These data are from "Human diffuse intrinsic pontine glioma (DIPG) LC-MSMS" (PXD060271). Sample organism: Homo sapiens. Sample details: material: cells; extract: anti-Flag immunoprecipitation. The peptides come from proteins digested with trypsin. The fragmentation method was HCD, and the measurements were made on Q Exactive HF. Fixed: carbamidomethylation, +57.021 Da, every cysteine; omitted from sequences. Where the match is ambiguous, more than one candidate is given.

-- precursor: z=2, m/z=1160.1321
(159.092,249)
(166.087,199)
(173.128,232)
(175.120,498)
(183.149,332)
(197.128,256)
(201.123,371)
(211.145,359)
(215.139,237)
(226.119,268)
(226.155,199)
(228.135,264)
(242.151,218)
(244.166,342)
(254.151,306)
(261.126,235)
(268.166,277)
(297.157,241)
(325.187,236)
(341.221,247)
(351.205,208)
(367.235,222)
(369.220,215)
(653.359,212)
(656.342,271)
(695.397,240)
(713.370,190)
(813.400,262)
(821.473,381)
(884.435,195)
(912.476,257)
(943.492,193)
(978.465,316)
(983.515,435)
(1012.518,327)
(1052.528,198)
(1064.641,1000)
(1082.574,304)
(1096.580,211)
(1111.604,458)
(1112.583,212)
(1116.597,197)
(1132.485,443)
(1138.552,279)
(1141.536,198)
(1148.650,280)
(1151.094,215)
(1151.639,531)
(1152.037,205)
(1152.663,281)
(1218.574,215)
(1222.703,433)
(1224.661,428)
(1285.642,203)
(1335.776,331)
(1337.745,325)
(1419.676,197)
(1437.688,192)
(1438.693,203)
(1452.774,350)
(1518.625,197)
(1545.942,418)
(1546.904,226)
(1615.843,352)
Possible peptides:
#1 SILYNLYDLLVNEISHIGSR: secure
Modified residues: none | Calculated mass: 2318.2270 Da | Explained intensity: 22% | Bond coverage: 10 of 19 | Protein's organism: Homo sapiens | Measured neutral mass: 2318.250 Da | Stretches of unproven order: L3-L6, N12-I14, S15-S19
Fragment annotation:
- 173.13: a2+
- 175.12: y1+
- 201.12: b2+
- 656.34: y6+
- 1012.52: y9+
- 1111.60: y10+
- 1116.60: y19++
- 1151.09: precursor-H2O++
- 1224.66: y11+
- 1337.75: y12+
- 1452.77: y13+
- 1615.84: y14+